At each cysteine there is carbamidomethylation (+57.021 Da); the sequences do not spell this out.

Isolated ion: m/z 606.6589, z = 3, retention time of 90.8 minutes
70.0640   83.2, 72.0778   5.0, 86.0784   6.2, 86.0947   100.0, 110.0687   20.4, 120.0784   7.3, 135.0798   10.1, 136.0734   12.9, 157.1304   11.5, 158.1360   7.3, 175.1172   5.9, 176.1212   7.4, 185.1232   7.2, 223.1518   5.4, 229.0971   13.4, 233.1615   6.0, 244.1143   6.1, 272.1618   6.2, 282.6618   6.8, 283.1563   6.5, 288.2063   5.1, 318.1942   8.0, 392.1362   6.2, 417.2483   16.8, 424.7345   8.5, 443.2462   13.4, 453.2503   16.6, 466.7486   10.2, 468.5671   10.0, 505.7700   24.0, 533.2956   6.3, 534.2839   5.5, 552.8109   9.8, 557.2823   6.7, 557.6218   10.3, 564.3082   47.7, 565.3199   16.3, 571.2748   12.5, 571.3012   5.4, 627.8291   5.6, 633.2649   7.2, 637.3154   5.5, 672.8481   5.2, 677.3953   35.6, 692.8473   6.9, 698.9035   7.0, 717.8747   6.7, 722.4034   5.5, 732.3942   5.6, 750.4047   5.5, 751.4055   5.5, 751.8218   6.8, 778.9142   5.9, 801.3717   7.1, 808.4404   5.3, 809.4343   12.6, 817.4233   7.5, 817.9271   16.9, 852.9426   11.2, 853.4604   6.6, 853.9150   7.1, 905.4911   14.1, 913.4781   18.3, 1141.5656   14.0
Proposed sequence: LASLHIDYPMLFELR [very strong]
Chemical formula: C85H132N20O22S
Theoretical neutral mass: 1816.9546 Da
Precursor mass error: +0.2 ppm
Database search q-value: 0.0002
Source protein: Ubiquitin fusion degradation protein 1-like protein (L484_004482, W9QMV4)
Position in protein: 52-66
Annotated peaks:
70.0640   83.2 (imm P), 72.0778   5.0 (unknown), 86.0784   6.2 (unknown), 86.0947   100.0 (imm L/I), 110.0687   20.4 (imm H), 120.0784   7.3 (imm F), 135.0798   10.1 (unknown), 136.0734   12.9 (imm Y), 157.1304   11.5 (a2), 158.1360   7.3 (unknown), 175.1172   5.9 (y1), 176.1212   7.4 (unknown), 185.1232   7.2 (unknown), 223.1518   5.4 (unknown), 229.0971   13.4 (unknown), 233.1615   6.0 (unknown), 244.1143   6.1 (unknown), 272.1618   6.2 (b3), 282.6618   6.8 (y4^2), 283.1563   6.5 (unknown), 288.2063   5.1 (y2), 318.1942   8.0 (b6^2), 392.1362   6.2 (unknown), 417.2483   16.8 (y3), 424.7345   8.5 (unknown), 443.2462   13.4 (unknown), 453.2503   16.6 (y7^2), 466.7486   10.2 (unknown), 468.5671   10.0 (unknown), 505.7700   24.0 (b9^2), 533.2956   6.3 (unknown), 534.2839   5.5 (unknown), 552.8109   9.8 (unknown), 557.2823   6.7 (unknown), 557.6218   10.3 (unknown), 564.3082   47.7 (y4), 565.3199   16.3 (unknown), 571.2748   12.5 (unknown), 571.3012   5.4 (unknown), 627.8291   5.6 (b11^2), 633.2649   7.2 (unknown), 637.3154   5.5 (unknown), 672.8481   5.2 (unknown), 677.3953   35.6 (y5), 692.8473   6.9 (unknown), 698.9035   7.0 (unknown), 717.8747   6.7 (unknown), 722.4034   5.5 (unknown), 732.3942   5.6 (b7-18), 750.4047   5.5 (b7), 751.4055   5.5 (unknown), 751.8218   6.8 (unknown), 778.9142   5.9 (unknown), 801.3717   7.1 (unknown), 808.4404   5.3 (y6), 809.4343   12.6 (unknown), 817.4233   7.5 (y13^2), 817.9271   16.9 (unknown), 852.9426   11.2 (y14^2), 853.4604   6.6 (unknown), 853.9150   7.1 (unknown), 905.4911   14.1 (y7), 913.4781   18.3 (b8), 1141.5656   14.0 (b10)

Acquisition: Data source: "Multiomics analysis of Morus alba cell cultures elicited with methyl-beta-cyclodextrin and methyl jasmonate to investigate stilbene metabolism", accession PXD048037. Derived from Morus alba. Morus alba cell suspension cultures were elicited with methyl-beta-cyclodextrin plus methyl jasmonate to study stilbene biosynthesis. Elicited and control cultures were sampled over a time course, and label-free proteomics was run at 24, 48 and 72 hours alongside RNA-seq used to reannotate the genome. Protease: trypsin. Spectra were acquired by CID fragmentation; the instrument was 6550 iFunnel Q-TOF LC/MS.